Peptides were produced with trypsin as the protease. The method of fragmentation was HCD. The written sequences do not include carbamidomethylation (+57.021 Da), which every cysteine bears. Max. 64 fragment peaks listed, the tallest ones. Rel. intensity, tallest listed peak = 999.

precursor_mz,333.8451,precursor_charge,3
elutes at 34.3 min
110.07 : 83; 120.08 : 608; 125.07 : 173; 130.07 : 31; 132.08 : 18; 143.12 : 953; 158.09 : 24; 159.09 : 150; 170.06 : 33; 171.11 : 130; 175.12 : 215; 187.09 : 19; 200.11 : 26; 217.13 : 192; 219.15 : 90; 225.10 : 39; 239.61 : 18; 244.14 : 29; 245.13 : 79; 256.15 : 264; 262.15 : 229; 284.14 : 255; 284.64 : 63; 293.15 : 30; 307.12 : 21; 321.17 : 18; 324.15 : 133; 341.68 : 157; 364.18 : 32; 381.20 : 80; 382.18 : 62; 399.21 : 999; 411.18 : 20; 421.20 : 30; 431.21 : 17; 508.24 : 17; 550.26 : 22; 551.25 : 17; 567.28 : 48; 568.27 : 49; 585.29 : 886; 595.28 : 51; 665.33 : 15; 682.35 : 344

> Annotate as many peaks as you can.
y1+ 175.12, y2+ 262.15, y3+ 399.21, y3++ 200.11, y4+ 585.29, y4++ 293.15, y5+ 682.35, y5++ 341.68, b2+ 171.11, y1-NH3+ 158.09, y2-H2O+ 244.14, y3-H2O+ 381.20, y3-NH3+ 382.18, y4-H2O+ 567.28, y4-NH3+ 568.27, y4-H2O++ 284.14, y4-NH3++ 284.64, a2+ 143.12, internal FP-CO 217.13, internal HS 225.10, internal FP 245.13, internal WH 324.15, internal WHS 411.18, internal PWH 421.20, internal FPW 431.21, internal PWHS 508.24, immonium H 110.07, immonium F 120.08, immonium W 159.09

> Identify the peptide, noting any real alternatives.
* AVFPWHSR: 99%

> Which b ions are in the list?
b2.

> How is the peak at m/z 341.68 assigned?
The m/z 341.68 peak is y5++, meaning the last 5 residues (PWHSR), charge 2+.